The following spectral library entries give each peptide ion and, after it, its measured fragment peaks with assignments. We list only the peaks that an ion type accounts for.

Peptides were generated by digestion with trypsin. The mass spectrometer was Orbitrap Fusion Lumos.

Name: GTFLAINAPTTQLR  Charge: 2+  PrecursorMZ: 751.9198
157.133,3.4 int. LA-CO
175.119,11.1 y1
185.128,5.0 int. LA
230.114,3.8 int. TQ
233.165,7.6 int. FL-CO
261.160,7.6 int. FL
288.134,37.5 b3-H2O
306.145,12.6 b3
332.198,5.1 int. FLA
391.234,3.6 a4
419.229,5.9 b4
428.216,5.1 int. PTTQ
462.272,7.0 a5
472.256,12.1 b5-H2O
490.267,8.3 b5
517.307,3.4 y4
698.386,11.5 y6-NH3
700.364,18.5 b7-NH3
715.410,70.7 y6
769.423,4.5 y7-NH3
786.448,38.8 y7
883.466,12.7 y8-NH3
900.490,100.0 y8
996.550,5.6 y9-NH3
1013.580,44.3 y9
1067.589,5.6 y10-NH3
1084.613,75.6 y10
1197.697,11.2 y11
Posterior probability: 99%

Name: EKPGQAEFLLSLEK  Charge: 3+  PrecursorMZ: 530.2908
147.113,18.7 y1
173.128,10.1 int. LS-CO
201.087,8.1 int. AE
201.123,16.8 int. LS
233.165,11.2 int. FL-CO
240.134,35.4 b2-H2O
258.145,22.3 b2
261.159,8.0 int. FL
276.156,26.9 y2
283.140,34.7 int. PGQ
354.178,15.9 int. PGQA
389.240,22.1 y3
476.272,85.9 y4
483.220,28.1 int. PGQAE
522.264,16.7 b5-H2O
589.356,100.0 y5
593.303,22.2 b6-H2O
630.292,16.2 int. PGQAEF
702.439,57.3 y6
722.345,33.0 b7-H2O
740.361,23.5 b7
849.511,61.6 y7
869.420,24.1 b8-H2O
887.429,10.8 b8
978.543,16.8 y8
Posterior probability: 99%

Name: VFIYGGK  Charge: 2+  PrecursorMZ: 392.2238
86.094,41.6 Imm-L/I
120.080,75.0 Imm-F
129.102,25.8 y1-H2O
130.086,10.2 y1-NH3
136.076,15.2 Imm-Y
147.112,24.1 y1
186.123,6.7 y2-H2O
204.134,24.1 y2
219.149,53.2 a2
247.143,15.3 b2
249.159,11.9 int. IY-CO
261.156,81.2 y3
277.155,4.1 int. IY
424.219,100.0 y4
537.302,46.4 y5
684.370,26.9 y6
Posterior probability: 99%